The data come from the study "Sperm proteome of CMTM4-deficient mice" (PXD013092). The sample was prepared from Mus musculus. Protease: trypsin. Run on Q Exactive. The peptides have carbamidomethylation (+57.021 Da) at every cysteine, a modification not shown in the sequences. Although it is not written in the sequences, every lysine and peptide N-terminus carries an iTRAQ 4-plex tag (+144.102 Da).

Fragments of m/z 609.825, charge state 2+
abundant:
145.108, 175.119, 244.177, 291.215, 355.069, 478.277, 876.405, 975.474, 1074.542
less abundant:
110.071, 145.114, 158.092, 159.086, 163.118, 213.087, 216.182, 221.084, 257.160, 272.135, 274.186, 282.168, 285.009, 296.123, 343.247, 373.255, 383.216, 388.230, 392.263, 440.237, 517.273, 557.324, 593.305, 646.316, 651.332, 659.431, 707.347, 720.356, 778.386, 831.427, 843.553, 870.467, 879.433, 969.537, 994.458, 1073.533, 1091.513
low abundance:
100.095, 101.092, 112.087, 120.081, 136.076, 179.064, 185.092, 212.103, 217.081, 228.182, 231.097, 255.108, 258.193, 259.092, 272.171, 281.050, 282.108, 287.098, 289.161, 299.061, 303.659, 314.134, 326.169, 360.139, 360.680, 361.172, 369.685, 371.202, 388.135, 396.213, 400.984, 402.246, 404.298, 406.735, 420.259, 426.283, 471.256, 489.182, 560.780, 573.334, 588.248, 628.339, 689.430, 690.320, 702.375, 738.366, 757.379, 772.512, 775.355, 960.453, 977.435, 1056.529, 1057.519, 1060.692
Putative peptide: VVTEEEVNR
Match probability: 99%
Share of listed intensity explained: 36%
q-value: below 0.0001
Organism: Mus musculus
Neutral mass: 1217.635 Da
Order taken from the database: none
Interpreted peaks:
175.119 y1+
975.474 y8+
145.108 cleaved tag
876.405 y7+
244.177 b1+
216.182 a1+
646.316 y5+
388.230 y3+
517.273 y4+
158.092 y1-NH3+
272.135 y2-NH3+
831.427 b6+
343.247 b2+
775.355 y6+
371.202 y3-NH3+
489.182 int TEEE
702.375 b5+
289.161 y2+
112.087 immonium R-NH3
573.334 b4+
360.139 int TEE
388.135 int EEE
426.283 b3-H2O+